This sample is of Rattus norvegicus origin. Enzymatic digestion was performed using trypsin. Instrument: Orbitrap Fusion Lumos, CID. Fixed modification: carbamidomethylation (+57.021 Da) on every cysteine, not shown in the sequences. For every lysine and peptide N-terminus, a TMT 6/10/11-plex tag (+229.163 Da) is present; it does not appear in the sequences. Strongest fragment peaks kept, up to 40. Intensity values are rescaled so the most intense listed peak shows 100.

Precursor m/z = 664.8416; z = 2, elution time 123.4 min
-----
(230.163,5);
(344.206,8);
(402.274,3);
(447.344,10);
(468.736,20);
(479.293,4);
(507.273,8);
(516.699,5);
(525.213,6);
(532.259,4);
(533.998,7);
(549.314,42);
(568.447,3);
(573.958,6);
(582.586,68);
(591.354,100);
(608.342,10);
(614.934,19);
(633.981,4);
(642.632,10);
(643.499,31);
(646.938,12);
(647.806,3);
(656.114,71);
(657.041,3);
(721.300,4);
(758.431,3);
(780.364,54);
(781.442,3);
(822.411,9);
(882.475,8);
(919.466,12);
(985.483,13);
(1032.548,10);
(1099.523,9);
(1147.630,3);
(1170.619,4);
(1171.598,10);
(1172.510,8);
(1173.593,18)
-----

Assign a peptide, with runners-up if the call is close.
NYTGDRLNF (confidence 99%)

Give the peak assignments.
549.314 (y4); 822.411 (y7); 985.483 (y8); 344.206 (b1); 507.273 (b2); 608.342 (b3); 780.364 (b5); 468.736 (b6++); 919.466 (b6-NH3); 1032.548 (b7-NH3); 479.293 (a2)

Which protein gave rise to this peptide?
Triokinase/FMN cyclase (Tkfc, Q4KLZ6), residues 110 to 118.

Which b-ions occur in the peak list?
b1, b2, b3, b5 and b6.

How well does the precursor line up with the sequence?
Taking 664.8435 as the calculated m/z, the error equals -2.8 ppm.